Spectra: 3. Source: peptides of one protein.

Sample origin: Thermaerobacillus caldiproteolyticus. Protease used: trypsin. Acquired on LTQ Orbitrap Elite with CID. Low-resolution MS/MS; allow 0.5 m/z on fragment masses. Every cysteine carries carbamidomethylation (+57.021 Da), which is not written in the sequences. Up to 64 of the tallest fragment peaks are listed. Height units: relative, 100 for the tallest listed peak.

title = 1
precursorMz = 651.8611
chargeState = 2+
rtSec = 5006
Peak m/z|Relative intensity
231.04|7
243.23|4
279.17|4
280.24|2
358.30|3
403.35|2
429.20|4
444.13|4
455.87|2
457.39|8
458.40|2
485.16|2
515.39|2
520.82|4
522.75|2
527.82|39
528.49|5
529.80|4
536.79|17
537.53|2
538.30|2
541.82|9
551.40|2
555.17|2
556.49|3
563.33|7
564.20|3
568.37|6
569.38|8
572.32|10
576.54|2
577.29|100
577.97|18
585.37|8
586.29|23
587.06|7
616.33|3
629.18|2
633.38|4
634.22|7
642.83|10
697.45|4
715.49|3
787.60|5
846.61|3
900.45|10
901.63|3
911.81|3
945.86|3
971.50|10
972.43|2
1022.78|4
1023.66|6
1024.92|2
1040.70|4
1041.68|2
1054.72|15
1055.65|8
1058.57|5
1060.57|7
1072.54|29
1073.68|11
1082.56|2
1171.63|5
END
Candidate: LEDVKSDIATVI (confident)
Ions assigned: 231.04 is y2, 243.23 is b2, 358.30 is b3, 429.20 is a4, 457.39 is b4, 458.40 is b4 isotope, 527.82 is b10-H2O(2+), 536.79 is b10(2+), 568.37 is b5-NH3, 577.29 is b11-H2O(2+), 585.37 is b5, 586.29 is b11(2+) or y11-H2O(2+), 642.83 is parent-H2O(2+), 846.61 is y8, 900.45 is b8, 901.63 is b8 isotope, 971.50 is b9, 972.43 is b9 isotope, 1060.57 is y10, 1072.54 is b10, 1073.68 is b10 isotope

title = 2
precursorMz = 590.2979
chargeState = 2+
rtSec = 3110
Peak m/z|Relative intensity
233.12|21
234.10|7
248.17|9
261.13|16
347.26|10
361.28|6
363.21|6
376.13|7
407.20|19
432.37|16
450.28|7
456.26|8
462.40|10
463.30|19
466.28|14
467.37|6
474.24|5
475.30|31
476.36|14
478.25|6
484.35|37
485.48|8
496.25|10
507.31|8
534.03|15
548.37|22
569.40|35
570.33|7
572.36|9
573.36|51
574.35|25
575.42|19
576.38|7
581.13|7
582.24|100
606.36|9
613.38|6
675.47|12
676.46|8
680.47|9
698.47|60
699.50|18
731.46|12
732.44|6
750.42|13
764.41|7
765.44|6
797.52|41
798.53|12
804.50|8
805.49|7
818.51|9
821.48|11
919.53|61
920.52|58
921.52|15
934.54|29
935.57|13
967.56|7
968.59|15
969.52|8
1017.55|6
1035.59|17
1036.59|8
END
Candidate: LFDETQEVAK (confident)
Ions assigned: 233.12 is a2, 261.13 is b2, 376.13 is b3, 534.03 is y9(2+), 582.24 is parent-NH3(2+), 606.36 is b5, 675.47 is y6, 804.50 is y7, 919.53 is y8

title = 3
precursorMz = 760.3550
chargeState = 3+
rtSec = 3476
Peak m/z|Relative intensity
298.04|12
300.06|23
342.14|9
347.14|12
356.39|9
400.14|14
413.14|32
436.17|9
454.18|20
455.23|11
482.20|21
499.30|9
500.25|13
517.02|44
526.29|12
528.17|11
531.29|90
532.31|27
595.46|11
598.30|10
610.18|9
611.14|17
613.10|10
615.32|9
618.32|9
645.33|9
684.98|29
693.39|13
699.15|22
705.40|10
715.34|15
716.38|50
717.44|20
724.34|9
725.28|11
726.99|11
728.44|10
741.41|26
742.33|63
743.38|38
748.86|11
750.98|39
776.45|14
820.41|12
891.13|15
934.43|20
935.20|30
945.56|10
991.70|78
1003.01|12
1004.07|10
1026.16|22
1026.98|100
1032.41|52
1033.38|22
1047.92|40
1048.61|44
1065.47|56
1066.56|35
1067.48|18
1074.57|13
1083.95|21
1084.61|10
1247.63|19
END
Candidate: IAINSNDVEKYPDDSPENMK (confident)
Ions assigned: 298.04 is b3, 482.20 is b5-NH3, 499.30 is b5, 517.02 is y9(2+), 598.30 is y10(2+), 615.32 is b11-H2O(2+), 618.32 is y5, 699.15 is y18(3+), 705.40 is y6, 726.99 is y12(2+), 728.44 is b7, 776.45 is y13(2+), 820.41 is y7, 891.13 is y15(2+), 934.43 is y16(2+), 991.70 is y17(2+), 1032.41 is y9, 1033.38 is y9 isotope, 1047.92 is y18(2+), 1083.95 is y19(2+), 1084.61 is b10, 1247.63 is b11

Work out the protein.
Peroxiredoxin (HNR31_002113, A0A7V9Z7E9).

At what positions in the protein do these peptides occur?
LEDVKSDIATVI (31-42), IAINSNDVEKYPDDSPENMK (74-93), LFDETQEVAK (106-115).

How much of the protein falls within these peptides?
Coverage by residue: 42 of 186 (23%).